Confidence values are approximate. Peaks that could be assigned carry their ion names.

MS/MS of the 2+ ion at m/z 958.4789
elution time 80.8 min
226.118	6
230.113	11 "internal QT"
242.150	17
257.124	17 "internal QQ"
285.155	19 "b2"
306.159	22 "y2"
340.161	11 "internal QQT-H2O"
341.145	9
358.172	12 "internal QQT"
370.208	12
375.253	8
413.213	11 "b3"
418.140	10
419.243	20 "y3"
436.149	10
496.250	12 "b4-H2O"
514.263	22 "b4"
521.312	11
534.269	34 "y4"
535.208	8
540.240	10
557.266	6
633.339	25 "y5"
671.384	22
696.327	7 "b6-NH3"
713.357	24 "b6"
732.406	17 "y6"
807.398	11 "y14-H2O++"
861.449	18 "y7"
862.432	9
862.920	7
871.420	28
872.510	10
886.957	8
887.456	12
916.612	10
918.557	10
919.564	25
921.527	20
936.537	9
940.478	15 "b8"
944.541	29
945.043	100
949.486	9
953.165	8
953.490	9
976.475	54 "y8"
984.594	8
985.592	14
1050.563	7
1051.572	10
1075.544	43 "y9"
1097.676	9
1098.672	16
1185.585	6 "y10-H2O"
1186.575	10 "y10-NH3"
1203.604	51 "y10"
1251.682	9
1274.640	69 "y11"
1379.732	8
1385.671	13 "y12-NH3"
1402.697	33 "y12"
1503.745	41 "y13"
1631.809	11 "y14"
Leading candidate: [+43.0058]-LQQTQAQVDEVVDIMR (99%)
Modified residues: carbamylation on the N-terminus
Bond coverage: 13 of 15
Source protein: Vesicle-associated membrane protein 2 (VAMP2, P63027)
Measured neutral mass: 1914.943 Da
Residues the ladder does not order: L1-Q2, M15-R16

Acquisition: The material is from Homo sapiens. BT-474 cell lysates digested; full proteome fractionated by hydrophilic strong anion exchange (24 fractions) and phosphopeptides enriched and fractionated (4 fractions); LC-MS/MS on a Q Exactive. The sample: strain: BT-474; material: cultured breast cancer cells; extract: full proteome, hydrophilic strong anion exchange fractionation; fraction: 12. Digested with trypsin. Tandem mass spectra were obtained by HCD.